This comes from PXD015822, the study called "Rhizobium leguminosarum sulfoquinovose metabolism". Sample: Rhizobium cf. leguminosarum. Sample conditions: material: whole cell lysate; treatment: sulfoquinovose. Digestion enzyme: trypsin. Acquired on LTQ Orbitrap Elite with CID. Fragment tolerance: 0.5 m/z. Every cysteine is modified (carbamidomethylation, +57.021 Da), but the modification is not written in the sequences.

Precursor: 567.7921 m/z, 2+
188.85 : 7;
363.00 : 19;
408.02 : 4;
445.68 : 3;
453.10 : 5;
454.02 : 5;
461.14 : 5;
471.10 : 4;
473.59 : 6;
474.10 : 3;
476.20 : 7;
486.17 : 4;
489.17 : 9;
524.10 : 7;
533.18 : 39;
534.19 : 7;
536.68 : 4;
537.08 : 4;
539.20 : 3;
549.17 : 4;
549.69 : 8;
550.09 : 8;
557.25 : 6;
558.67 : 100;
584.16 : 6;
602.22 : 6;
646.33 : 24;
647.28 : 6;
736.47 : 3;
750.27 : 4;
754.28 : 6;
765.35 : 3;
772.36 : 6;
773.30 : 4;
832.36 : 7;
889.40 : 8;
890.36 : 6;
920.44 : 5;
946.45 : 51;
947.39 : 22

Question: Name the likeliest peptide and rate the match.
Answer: STGGWLGITDK
Chance of being right: 99%

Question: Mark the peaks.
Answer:
mz,ion
363.00,y3
461.14,a5
471.10,b5-H2O
476.20,y4
489.17,b5
533.18,y5
534.19,y5 iso1
558.67,p-H2O 2+
584.16,b6-H2O
602.22,b6
646.33,y6
647.28,y6 iso1
754.28,b8-H2O
772.36,b8
773.30,b8 iso1
832.36,y7
889.40,y8
946.45,y9
947.39,y9 iso1

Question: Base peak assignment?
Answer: Peak m/z 558.67 -> p-H2O 2+: the whole peptide after loss of water.